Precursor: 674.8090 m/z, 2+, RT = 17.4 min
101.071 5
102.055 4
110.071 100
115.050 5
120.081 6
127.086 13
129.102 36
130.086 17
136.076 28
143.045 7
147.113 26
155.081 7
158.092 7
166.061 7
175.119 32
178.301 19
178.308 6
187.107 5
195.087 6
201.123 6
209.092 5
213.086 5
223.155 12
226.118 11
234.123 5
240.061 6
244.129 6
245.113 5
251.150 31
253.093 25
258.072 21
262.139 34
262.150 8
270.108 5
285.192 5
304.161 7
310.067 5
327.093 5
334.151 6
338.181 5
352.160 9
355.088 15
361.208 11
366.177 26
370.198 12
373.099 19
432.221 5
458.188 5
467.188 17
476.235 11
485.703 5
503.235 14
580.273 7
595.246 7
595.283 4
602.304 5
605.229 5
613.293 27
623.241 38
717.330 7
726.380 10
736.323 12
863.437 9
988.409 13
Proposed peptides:
1) (fo)-NDDIHLHDVDK (confidence 90%)
Calculated monoisotopic mass: 1347.6055 Da
Precursor error: -1.5 ppm
Intensity explained: 69%
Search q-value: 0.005
Precursor neutral mass: 1347.603 Da
Marked peaks: {"147.113": "y1", "262.139": "y2", "361.208": "y3", "476.235": "y4", "613.293": "y5", "726.380": "y6", "863.437": "y7", "432.221": "y7^2", "143.045": "b1", "258.072": "b2", "373.099": "b3", "623.241": "b5", "736.323": "b6", "988.409": "b8", "129.102": "y1-H2O", "130.086": "y1-NH3", "244.129": "y2-H2O", "245.113": "y2-NH3", "595.283": "y5-H2O", "240.061": "b2-H2O", "355.088": "b3-H2O", "605.229": "b5-H2O", "485.703": "b8-H2O^2", "115.050": "a1", "595.246": "a5", "223.155": "IH-CO internal", "251.150": "IH internal", "253.093": "HD internal", "352.160": "HDV internal", "366.177": "DIH internal", "467.188": "HDVD internal", "503.235": "HLHD internal", "110.071": "H immonium"}

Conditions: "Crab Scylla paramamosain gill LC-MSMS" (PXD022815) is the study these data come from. Origin (species): Scylla paramamosain. Cleavage enzyme: trypsin. Instrument: Orbitrap Fusion Lumos, HCD.